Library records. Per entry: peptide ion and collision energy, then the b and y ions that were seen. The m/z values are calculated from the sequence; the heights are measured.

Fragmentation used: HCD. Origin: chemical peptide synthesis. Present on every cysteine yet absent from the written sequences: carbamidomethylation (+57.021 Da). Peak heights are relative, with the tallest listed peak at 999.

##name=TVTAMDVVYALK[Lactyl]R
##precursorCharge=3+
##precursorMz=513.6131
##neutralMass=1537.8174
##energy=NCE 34
mz Height annotation
175.119 182 y1+
201.123 174 b2+
302.171 57 b3+
361.713 39 y5++
373.208 54 b4+
375.235 152 y2+
488.319 343 y3+
504.249 24 b5+
559.356 546 y4+
619.276 160 b6+
718.344 38 b7+
722.420 999 y5+
821.488 250 y6+
920.556 42 y7+
1035.583 69 y8+
1166.624 45 y9+

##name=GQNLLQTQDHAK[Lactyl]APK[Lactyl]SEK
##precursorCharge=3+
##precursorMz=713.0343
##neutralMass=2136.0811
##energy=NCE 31
mz Height annotation
147.113 164 y1+
186.087 885 b2+
276.155 51 y2+
300.130 626 b3+
330.682 23 y5++
363.187 226 y3+
413.214 211 b4+
526.298 80 b5+
563.304 56 y4+
568.278 11 b10++
570.306 203 y9++
627.820 25 y10++
654.357 31 b6+
660.356 511 y5+
691.849 94 y11++
703.855 150 b12++
731.393 222 y6+
742.373 496 y12++
755.405 16 b7+
806.402 314 y13++
862.944 999 y14++
919.486 240 y15++
931.509 94 y7+
976.508 424 y16++
998.490 2 b9+
1002.547 164 y8+
1139.605 75 y9+
1206.586 7 b11+
1254.632 73 y10+
1382.691 35 y11+
1477.739 7 b13+
1483.739 53 y12+

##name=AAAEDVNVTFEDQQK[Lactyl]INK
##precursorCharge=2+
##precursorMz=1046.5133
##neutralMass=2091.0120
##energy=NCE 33
mz Height annotation
143.081 331 b2+
147.113 205 y1+
214.119 545 b3+
261.156 376 y2+
343.161 249 b4+
374.240 235 y3+
458.188 438 b5+
557.257 228 b6+
574.356 447 y4+
611.309 34 y9++
671.299 147 b7+
702.414 179 y5+
770.368 130 b8+
830.473 234 y6+
945.500 292 y7+
1074.543 341 y8+
1221.611 337 y9+
1322.659 999 y10+
1421.727 206 y11+
1535.770 340 y12+
1634.838 72 y13+
1749.865 42 y14+

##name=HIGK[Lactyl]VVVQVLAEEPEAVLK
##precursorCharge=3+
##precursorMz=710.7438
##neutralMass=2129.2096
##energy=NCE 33
mz Height annotation
147.113 269 y1+
251.150 117 b2+
254.648 29 b4++
260.197 197 y2+
304.182 129 b5++
328.703 45 y6++
353.716 495 b6++
359.265 115 y3+
403.250 376 b7++
430.302 160 y4+
467.279 182 b8++
508.288 197 b4+
516.814 333 b9++
559.345 36 y5+
607.356 545 b5+
656.398 792 y6+
706.425 866 b6+
785.440 245 y7+
786.443 124 b14++
805.493 520 b7+
914.483 472 y8+
933.552 999 b8+
985.520 947 y9+
1032.620 569 b9+
1098.604 426 y10+
1145.704 66 b10+
1197.672 157 y11+
1325.731 51 y12+
1474.826 43 b13+

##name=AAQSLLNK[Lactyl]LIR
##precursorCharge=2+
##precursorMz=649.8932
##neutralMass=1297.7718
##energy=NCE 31
mz Height annotation
143.081 319 b2+
175.119 352 y1+
271.140 179 b3+
288.203 348 y2+
358.172 128 b4+
358.227 14 y5++
401.287 174 y3+
414.769 19 y6++
471.256 53 b5+
471.311 27 y7++
578.856 11 y9++
584.340 16 b6+
601.403 162 y4+
715.446 665 y5+
828.530 999 y6+
898.499 44 b8+
941.614 382 y7+
1028.646 765 y8+
1124.667 9 b10+
1156.705 108 y9+

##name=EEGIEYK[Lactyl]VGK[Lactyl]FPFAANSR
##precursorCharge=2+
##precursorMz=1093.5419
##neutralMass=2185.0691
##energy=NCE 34
mz Height annotation
175.119 253 y1+
316.114 287 b3+
447.231 205 y4+
762.389 745 y7+
909.458 375 y8+
1109.574 95 y9+
1166.595 999 y10+
1265.664 362 y11+

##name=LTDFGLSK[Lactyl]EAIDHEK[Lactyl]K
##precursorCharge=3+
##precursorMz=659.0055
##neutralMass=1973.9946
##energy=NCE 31
mz Height annotation
147.113 999 y1+
215.139 839 b2+
307.169 52 y4++
330.166 627 b3+
347.229 436 y2+
364.682 70 y5++
456.743 105 y7++
476.271 171 y3+
521.264 217 y8++
532.269 8 b9++
534.256 60 b5+
613.330 358 y4+
621.322 159 y9++
624.330 25 b11++
647.340 100 b6+
664.838 224 y10++
721.380 107 y11++
728.357 436 y5+
734.372 124 b7+
749.891 273 y12++
823.425 290 y13++
841.441 139 y6+
880.939 42 y14++
912.479 475 y7+
931.463 136 y15++
1041.521 164 y8+
1063.531 37 b9+
1134.568 40 b10+
1328.669 314 y10+
1498.775 34 y12+

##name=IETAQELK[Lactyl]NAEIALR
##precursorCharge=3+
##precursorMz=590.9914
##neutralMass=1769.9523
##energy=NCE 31
mz Height annotation
175.119 483 y1+
236.666 5 y4++
243.134 433 b2+
288.203 144 y2+
301.187 14 y5++
344.182 91 b3+
359.240 383 y3+
415.219 101 b4+
472.324 545 y4+
493.264 43 b8++
493.785 34 y8++
543.277 225 b5+
550.285 20 b9++
550.327 26 y9++
585.804 26 b10++
601.367 774 y5+
672.404 542 y6+
785.404 120 b7+
786.447 999 y7+
985.520 5 b8+
986.563 216 y8+
1099.563 7 b9+
1099.647 56 y9+
1170.600 30 b10+
1228.690 57 y10+

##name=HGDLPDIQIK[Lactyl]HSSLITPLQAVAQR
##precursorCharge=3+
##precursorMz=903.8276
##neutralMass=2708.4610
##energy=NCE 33
mz Height annotation
175.119 187 y1+
195.088 371 b2+
303.178 40 y2+
310.115 609 b3+
318.143 31 b6++
374.215 108 y3+
374.685 30 b7++
423.199 576 b4+
441.761 38 y8++
473.283 56 y4+
520.251 36 b5+
544.320 113 y5+
595.314 26 b10++
635.278 293 b6+
663.844 175 b11++
672.379 111 y6+
707.360 176 b12++
748.362 178 b7+
750.876 207 b13++
760.931 70 y14++
785.463 51 y7+
807.418 160 b14++
860.989 65 y15++
863.960 93 b15++
876.421 291 b8+
882.516 999 y8+
914.484 57 b16++
917.531 43 y16++
983.563 789 y9+
989.505 291 b9+
1038.102 60 y18++
1096.647 544 y10+
1144.142 180 y20++
1189.621 377 b10+
1200.684 49 y21++
1209.731 217 y11+
1258.198 34 y22++
1286.708 97 y23++
1296.763 401 y12+
1383.795 588 y13+
1520.854 287 y14+
1720.970 114 y15+

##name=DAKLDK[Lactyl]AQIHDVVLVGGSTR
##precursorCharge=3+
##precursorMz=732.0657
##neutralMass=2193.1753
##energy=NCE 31
mz Height annotation
175.119 569 y1+
239.124 8 y5++
276.167 41 y2+
315.166 114 b3+
345.201 55 y7++
363.199 78 y3+
420.220 440 y4+
477.242 999 y5+
570.312 73 y11++
576.310 370 y6+
596.820 21 b10++
626.854 771 y12++
689.394 431 y7+
726.402 22 y14++
743.393 84 b6+
788.462 644 y8+
814.430 13 b7+
916.499 19 b17++
1002.558 480 y10+
1252.701 52 y12+